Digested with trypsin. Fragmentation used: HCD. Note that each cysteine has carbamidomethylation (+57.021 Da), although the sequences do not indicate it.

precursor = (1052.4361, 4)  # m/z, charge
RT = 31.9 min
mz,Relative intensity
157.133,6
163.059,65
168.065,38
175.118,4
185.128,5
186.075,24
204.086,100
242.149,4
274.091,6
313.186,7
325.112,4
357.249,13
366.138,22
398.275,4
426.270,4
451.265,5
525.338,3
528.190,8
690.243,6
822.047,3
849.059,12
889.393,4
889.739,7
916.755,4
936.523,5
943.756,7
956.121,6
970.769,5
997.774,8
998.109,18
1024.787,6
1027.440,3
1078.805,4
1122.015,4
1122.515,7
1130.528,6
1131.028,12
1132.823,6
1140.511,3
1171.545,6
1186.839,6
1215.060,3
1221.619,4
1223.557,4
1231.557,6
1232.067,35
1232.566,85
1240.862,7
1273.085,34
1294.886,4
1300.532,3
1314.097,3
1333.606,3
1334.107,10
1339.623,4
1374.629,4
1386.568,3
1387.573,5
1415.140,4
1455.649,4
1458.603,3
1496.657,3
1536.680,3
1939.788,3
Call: no peptide assigned
Precursor neutral mass: 4205.715 Da